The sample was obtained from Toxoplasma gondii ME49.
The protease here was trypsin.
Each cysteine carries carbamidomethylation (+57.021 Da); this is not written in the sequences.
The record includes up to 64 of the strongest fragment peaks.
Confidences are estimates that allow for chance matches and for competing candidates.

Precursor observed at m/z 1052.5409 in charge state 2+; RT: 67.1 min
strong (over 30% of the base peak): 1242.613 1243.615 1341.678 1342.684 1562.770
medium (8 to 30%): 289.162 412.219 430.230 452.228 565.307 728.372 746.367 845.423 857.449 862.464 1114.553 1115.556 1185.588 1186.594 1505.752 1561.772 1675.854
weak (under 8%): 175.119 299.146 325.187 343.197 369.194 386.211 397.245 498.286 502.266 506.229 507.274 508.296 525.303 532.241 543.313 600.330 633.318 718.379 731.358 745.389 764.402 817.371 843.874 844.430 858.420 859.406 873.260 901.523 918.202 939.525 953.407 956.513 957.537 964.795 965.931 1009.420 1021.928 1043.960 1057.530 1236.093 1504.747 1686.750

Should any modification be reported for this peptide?
No, none to report.

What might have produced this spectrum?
{"LTQSLGYVGAGTVEYLYNR": 0.99}

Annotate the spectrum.
y1 = 175.119 | y2 = 289.162 | b3-H2O = 325.187 | b3 = 343.197 | b4-H2O = 412.219 | b4 = 430.230 | y3 = 452.228 | b5-H2O = 525.303 | b5 = 543.313 | y4 = 565.307 | b6 = 600.330 | y5 = 728.372 | b7-H2O = 745.389 | b7-NH3 = 746.367 | b8 = 862.464 | y8 = 1057.530 | y9 = 1114.553 | y9 iso1 = 1115.556 | y10 = 1185.588 | y11 = 1242.613 | y12 = 1341.678 | y12 iso1 = 1342.684 | y13 = 1504.747 | y14 = 1561.772

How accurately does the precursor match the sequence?
We calculate m/z 1052.5391, so the error is +1.7 ppm.

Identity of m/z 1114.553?
m/z 1114.553 is labelled y9, which refers to the last 9 residues (GTVEYLYNR), charge 1+.

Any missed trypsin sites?
No site was missed.

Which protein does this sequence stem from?
Acetyl-CoA carboxylase ACC1 (ACC1, S8FE00), residues 628 to 646.